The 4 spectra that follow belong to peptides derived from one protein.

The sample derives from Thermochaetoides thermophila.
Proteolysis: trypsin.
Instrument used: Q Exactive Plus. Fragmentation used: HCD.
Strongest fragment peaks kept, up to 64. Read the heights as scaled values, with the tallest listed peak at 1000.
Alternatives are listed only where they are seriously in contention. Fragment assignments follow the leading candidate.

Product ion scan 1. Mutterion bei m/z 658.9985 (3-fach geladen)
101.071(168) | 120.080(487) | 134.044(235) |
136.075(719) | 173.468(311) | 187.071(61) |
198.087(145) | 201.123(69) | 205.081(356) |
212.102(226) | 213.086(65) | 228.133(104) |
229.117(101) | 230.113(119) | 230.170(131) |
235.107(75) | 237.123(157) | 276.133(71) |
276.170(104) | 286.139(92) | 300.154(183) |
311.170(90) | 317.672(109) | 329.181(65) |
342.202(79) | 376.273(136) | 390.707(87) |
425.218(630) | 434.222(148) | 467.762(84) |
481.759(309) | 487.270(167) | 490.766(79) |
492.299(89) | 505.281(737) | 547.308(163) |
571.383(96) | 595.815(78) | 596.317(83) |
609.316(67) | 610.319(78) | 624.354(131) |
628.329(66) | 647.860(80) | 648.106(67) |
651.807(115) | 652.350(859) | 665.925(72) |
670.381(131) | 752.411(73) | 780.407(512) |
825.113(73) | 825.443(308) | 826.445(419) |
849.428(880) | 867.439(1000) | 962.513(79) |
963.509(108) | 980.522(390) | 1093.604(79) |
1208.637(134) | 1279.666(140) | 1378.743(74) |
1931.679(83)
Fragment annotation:
* 101.071 = Q immonium
* 120.080 = F immonium
* 134.044 = y1
* 136.075 = Y immonium
* 187.071 = y2-H2O
* 201.123 = int(SI)
* 205.081 = y2
* 212.102 = int(QT-H2O)
* 228.133 = int(VQ)
* 229.117 = int(ID)
* 230.113 = int(QT)
* 230.170 = whole tag
* 235.107 = int(YA)
* 276.133 = int(FQ)
* 286.139 = int(DAV)
* 300.154 = int(IDA)
* 311.170 = int(QSI-H2O)
* 329.181 = int(QSI)
* 342.202 = int(IID)
* 487.270 = b3-H2O
* 505.281 = b3
* 624.354 = a4
* 652.350 = b4
* 752.411 = a5
* 780.407 = b5
* 849.428 = b6-H2O
* 867.439 = b6
* 962.513 = b7-H2O
* 980.522 = b7
* 1093.604 = b8
* 1208.637 = b9
* 1279.666 = b10
* 1378.743 = b11
Suggested sequence: [TMT6plex]-SSTFQSIIDAVQTYAD
Match confidence: 99%

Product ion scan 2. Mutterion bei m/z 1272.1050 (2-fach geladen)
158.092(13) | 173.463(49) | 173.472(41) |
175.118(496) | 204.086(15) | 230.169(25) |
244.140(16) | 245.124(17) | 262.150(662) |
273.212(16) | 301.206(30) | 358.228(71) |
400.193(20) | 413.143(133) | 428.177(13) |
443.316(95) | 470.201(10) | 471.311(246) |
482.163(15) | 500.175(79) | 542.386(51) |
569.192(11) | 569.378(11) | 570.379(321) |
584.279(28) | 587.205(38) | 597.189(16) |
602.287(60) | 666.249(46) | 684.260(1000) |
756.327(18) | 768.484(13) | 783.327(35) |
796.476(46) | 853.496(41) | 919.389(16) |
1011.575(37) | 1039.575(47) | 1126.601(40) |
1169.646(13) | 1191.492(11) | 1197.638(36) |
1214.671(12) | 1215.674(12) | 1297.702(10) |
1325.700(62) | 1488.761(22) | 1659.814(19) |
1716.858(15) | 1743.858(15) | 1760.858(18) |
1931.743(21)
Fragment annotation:
* 158.092 = y1-NH3
* 175.118 = y1
* 230.169 = whole tag
* 244.140 = y2-H2O
* 245.124 = y2-NH3
* 262.150 = y2
* 273.212 = a1
* 301.206 = b1
* 358.228 = b2
* 413.143 = y3
* 443.316 = a3
* 470.201 = int(PEGW)
* 471.311 = b3
* 482.163 = y4-H2O
* 500.175 = y4
* 542.386 = a4
* 569.192 = y5-H2O
* 570.379 = b4
* 587.205 = y5
* 666.249 = y6-H2O
* 684.260 = y6
* 768.484 = a6
* 783.327 = y7
* 796.476 = b6
* 853.496 = b7
* 1011.575 = a8
* 1039.575 = b8
* 1126.601 = b9
* 1169.646 = a10
* 1197.638 = b10
* 1297.702 = a11
* 1325.700 = b11
* 1488.761 = b12
* 1659.814 = b14
* 1743.858 = b15-NH3
Suggested sequence: [TMT6plex]-AGIVPEGWSAQYGNTVPSSC[Trioxidation]SR
Match confidence: 90%

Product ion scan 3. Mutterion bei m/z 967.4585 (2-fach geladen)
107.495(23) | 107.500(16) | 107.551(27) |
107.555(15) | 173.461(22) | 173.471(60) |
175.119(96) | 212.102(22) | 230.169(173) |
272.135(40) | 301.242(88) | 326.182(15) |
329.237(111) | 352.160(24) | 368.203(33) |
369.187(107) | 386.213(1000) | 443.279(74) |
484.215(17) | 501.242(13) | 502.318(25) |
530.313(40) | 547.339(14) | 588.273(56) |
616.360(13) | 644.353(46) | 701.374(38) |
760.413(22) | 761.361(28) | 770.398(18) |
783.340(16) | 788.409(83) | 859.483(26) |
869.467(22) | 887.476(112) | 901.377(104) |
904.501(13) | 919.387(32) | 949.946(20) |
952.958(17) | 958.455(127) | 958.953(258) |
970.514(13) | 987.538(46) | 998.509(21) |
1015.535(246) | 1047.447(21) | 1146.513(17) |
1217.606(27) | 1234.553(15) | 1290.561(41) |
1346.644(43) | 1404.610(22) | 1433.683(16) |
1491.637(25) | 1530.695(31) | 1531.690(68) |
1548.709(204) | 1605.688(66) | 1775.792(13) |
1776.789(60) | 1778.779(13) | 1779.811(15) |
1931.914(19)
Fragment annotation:
* 175.119 = y1
* 212.102 = int(PN)
* 230.169 = whole tag
* 272.135 = y2-NH3
* 301.242 = a1
* 329.237 = b1
* 368.203 = y3-H2O
* 369.187 = y3-NH3
* 386.213 = y3
* 443.279 = b2
* 484.215 = y4-NH3
* 501.242 = y4
* 502.318 = a3
* 530.313 = b3
* 588.273 = y5
* 616.360 = a4
* 644.353 = b4
* 701.374 = b5
* 760.413 = a6
* 770.398 = b6-H2O
* 788.409 = b6
* 859.483 = a7
* 869.467 = b7-H2O
* 887.476 = b7
* 901.377 = y7-H2O
* 919.387 = y7
* 958.455 = precursor-H2O++
* 958.953 = precursor-NH3++
* 987.538 = a8
* 998.509 = b8-NH3
* 1015.535 = b8
* 1047.447 = y8
* 1146.513 = y9
* 1217.606 = b9
* 1290.561 = y11
* 1346.644 = b10
* 1404.610 = y12
* 1433.683 = b11
* 1491.637 = y13
* 1530.695 = b12-H2O
* 1531.690 = b12-NH3
* 1548.709 = b12
* 1605.688 = y14
Suggested sequence: [TMT6plex]-VNSNGSVQW[Oxidation]ESDPNR
Match confidence: 90%

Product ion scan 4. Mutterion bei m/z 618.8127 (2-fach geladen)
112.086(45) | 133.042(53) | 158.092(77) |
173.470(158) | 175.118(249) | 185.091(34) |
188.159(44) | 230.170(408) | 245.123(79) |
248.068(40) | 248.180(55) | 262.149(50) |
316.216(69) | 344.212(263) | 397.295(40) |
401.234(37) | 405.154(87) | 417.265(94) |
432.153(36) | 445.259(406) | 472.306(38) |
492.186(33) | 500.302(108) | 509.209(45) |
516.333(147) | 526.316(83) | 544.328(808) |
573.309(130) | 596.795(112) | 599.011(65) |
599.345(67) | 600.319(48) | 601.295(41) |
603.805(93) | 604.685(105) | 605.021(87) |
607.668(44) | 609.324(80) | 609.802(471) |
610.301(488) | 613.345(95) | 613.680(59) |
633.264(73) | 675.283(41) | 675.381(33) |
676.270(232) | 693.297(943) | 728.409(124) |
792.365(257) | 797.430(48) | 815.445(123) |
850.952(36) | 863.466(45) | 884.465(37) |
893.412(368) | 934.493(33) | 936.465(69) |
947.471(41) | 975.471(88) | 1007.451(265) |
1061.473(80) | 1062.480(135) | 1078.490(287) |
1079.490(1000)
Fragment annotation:
* 112.086 = R-NH3 immonium
* 133.042 = C(cam) immonium
* 158.092 = y1-NH3
* 175.118 = y1
* 185.091 = int(PS)
* 230.170 = whole tag
* 245.123 = y2-NH3
* 248.068 = int(SC[Carbamidomethyl])
* 262.149 = y2
* 316.216 = a1
* 344.212 = b1
* 405.154 = y3-NH3
* 417.265 = a2
* 432.153 = int(PSSC[Carbamidomethyl])
* 445.259 = b2
* 492.186 = y4-NH3
* 509.209 = y4
* 516.333 = a3
* 526.316 = b3-H2O
* 544.328 = b3
* 609.802 = precursor-H2O++
* 610.301 = precursor-NH3++
* 675.283 = y6-H2O
* 676.270 = y6-NH3
* 693.297 = y6
* 728.409 = b5
* 792.365 = y7
* 797.430 = b6-H2O
* 815.445 = b6
* 893.412 = y8
* 975.471 = b7
Suggested sequence: [TMT6plex]-NTVPSSC[Carbamidomethyl]SR
Match confidence: 99%

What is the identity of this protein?
Glucoamylase (CTHT_0002240, G0RZA2, Chaetomium thermophilum).

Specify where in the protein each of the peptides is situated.
SSTFQSIIDAVQTYAD (438-453), AGIVPEGWSAQYGNTVPSSCSR (501-522), NTVPSSCSR (514-522), VNSNGSVQWESDPNR (633-647).

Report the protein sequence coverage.
53 of 667 residues, which is 8%.